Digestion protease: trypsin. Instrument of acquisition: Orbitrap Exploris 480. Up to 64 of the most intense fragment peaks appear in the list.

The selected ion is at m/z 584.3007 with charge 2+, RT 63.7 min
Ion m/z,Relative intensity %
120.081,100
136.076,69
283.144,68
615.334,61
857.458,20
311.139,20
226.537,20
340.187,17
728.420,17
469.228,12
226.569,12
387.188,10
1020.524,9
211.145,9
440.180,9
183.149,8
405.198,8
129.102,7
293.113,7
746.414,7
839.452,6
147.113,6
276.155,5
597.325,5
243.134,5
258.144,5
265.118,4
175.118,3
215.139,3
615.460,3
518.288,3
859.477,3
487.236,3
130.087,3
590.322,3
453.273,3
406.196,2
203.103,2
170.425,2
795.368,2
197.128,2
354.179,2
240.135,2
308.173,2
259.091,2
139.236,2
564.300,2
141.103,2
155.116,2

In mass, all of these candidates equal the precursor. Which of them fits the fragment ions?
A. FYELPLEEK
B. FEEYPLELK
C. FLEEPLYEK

Answer: A

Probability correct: 99%
Annotated peaks: 147.11 y1, 276.16 y2, 405.20 y3, 615.33 y5, 308.17 y5^2+, 728.42 y6, 857.46 y7, 1020.52 y8, 311.14 b2, 440.18 b3, 129.10 y1-H2O, 130.09 y1-NH3, 258.14 y2-H2O, 387.19 y3-H2O, 597.33 y5-H2O, 839.45 y7-H2O, 283.14 a2, 183.15 internal LP-CO, 211.15 internal LP, 215.14 internal EL-CO, 243.13 internal EL, 259.09 internal EE, 265.12 internal YE-CO, 293.11 internal YE, 340.19 internal ELP, 406.20 internal YEL, 453.27 internal ELPL, 469.23 internal PLEE, 120.08 F immonium, 136.08 Y immonium